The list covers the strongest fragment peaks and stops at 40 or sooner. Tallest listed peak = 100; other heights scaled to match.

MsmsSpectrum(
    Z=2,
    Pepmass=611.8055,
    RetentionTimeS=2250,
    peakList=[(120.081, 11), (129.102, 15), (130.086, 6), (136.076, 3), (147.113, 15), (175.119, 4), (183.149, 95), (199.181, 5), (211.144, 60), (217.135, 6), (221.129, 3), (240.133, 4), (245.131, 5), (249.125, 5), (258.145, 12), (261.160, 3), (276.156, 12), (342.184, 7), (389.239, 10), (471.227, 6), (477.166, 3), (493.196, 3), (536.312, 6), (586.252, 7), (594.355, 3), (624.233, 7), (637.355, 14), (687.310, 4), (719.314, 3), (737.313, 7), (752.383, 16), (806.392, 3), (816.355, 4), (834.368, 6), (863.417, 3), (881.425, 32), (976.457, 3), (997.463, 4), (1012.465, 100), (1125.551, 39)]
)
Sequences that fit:
#1 PLMEDTFIEK	99%
Modifications: none
Calculated mass: 1221.5951 Da
Explained intensity: 91%
Bond coverage: 9 of 9
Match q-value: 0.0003
Observed mass: 1221.596 Da
Cleavage: one end was not made by the enzyme
What each peak is: 120.081 imm(F) | 129.102 y1-H2O | 130.086 y1-NH3 | 147.113 y1 | 183.149 a2 | 211.144 b2 | 217.135 internal LM-CO | 221.129 internal TF-CO | 245.131 internal LM | 249.125 internal TF | 258.145 y2-H2O | 261.160 internal FI | 276.156 y2 | 342.184 b3 | 389.239 y3 | 471.227 b4 | 477.166 internal MEDT | 493.196 internal EDTF | 536.312 y4 | 586.252 b5 | 637.355 y5 | 752.383 y6 | 816.355 b7-H2O | 834.368 b7 | 863.417 y7-H2O | 881.425 y7 | 1012.465 y8 | 1125.551 y9

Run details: Sample conditions: run type: standard; material: synthetic tryptic peptide pool. Spectra were acquired by HCD fragmentation; the instrument was Orbitrap Fusion ETD. Material: synthetic peptides.